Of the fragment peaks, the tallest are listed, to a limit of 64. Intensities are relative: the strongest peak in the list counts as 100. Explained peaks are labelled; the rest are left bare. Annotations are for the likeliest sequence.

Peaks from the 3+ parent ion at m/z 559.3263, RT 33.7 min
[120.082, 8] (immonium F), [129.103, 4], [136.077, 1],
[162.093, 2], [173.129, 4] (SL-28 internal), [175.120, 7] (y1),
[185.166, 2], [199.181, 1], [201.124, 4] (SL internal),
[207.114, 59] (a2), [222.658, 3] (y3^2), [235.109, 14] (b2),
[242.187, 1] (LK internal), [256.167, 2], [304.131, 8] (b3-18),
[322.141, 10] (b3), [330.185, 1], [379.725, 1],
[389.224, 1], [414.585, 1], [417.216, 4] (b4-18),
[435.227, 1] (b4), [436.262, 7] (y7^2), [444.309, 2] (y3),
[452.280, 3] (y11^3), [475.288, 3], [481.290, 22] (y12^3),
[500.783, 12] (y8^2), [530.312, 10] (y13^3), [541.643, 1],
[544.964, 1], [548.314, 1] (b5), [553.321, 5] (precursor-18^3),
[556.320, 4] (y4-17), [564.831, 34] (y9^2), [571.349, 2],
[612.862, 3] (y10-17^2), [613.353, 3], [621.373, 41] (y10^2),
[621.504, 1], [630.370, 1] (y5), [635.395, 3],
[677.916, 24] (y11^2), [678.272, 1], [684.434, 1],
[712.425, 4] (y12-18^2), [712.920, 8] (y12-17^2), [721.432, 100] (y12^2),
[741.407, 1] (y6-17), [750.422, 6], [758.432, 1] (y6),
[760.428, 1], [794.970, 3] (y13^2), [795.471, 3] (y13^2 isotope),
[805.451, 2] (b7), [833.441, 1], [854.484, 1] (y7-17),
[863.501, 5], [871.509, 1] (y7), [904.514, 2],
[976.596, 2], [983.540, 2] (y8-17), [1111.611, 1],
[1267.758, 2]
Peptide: SFSLLKEIQGELRR (very high, 99%)
PTMs: none
Chemical formula: C74H126N22O22
Calculated mass: 1674.9417 Da
Precursor error: +9.2 ppm
Intensity explained: 88%
Cleavages seen: 11 of 13
From protein: Uroporphyrinogen decarboxylase (URO-D) (DEACI_2562, A0A8S0X5Z3)
Protein positions: 325-338
Organism: Acididesulfobacillus acetoxydans
Measured neutral mass: 1674.957 Da
Likely interfering peptide: AALLDYALLR, 2+, precursor 559.84. Ions: b3 256.167, y5 635.395, y6 750.422, y7 863.501

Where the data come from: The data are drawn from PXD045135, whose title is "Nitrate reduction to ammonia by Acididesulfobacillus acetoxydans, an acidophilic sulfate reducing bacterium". The biological material was derived from Acididesulfobacillus acetoxydans. Proteins were cut into peptides with trypsin. MS instrument: Orbitrap Exploris 480 | fragmentation: HCD.